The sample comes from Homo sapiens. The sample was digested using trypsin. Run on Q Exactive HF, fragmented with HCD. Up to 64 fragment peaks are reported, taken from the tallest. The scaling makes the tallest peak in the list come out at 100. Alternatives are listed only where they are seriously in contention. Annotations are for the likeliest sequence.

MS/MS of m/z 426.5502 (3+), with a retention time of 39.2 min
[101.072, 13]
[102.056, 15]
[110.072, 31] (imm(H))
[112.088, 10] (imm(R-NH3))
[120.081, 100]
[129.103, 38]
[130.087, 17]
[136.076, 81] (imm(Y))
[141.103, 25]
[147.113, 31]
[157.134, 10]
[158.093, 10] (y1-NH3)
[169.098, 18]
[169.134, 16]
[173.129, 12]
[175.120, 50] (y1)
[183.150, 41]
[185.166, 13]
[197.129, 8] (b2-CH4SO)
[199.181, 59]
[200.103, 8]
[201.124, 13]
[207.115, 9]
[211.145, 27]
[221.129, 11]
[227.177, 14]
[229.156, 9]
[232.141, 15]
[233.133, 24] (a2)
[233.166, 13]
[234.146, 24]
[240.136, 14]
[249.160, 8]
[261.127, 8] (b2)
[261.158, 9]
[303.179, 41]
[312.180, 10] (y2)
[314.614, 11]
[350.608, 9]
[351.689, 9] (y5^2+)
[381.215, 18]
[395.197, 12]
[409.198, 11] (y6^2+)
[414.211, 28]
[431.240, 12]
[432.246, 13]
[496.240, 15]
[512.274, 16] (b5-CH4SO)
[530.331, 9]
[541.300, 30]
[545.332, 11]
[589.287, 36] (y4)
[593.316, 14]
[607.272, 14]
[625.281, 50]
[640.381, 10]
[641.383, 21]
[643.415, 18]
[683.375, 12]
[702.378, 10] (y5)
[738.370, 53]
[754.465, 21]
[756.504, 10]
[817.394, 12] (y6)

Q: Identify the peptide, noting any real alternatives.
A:
#1 M(ox)IVTDIYNHR, probability 99%

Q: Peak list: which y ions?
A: y1, y2, y4, y5 and y6.

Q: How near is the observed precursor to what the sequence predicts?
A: Theoretical m/z = 426.5484, thus error = +4.2 ppm.

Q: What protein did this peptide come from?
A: Ubiquitin carboxyl-terminal hydrolase 15 (USP15, Q9Y4E8), residues 520 to 529.